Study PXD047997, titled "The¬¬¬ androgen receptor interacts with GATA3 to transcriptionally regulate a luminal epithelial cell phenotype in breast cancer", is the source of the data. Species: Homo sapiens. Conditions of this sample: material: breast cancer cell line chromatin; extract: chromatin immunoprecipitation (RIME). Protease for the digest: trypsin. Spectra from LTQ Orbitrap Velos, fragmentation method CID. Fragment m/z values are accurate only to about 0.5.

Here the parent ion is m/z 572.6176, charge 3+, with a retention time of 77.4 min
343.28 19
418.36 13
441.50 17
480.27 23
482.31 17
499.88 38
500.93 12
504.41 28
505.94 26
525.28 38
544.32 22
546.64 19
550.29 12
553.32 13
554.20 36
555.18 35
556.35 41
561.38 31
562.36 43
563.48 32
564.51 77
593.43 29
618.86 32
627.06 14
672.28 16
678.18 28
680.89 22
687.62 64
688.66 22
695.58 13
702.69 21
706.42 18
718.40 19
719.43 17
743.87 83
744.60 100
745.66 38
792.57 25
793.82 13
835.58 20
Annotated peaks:
550.29: y5
706.42: y6
525.28: y9^2
793.82: y14^2
554.20: b5
505.94: b9^2
Suggested sequence: EPTPELVEDRKGSCR 90%
Modifications: none
Elemental formula: C70H118N22O26S
Precursor error: +0.1 ppm
Intensity explained: 12%
Cleavages seen: 5 of 14
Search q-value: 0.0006
Protein: DENN domain-containing protein 2A (DENND2A, Q9ULE3)
Protein positions: 226-240
Observed mass: 1714.831 Da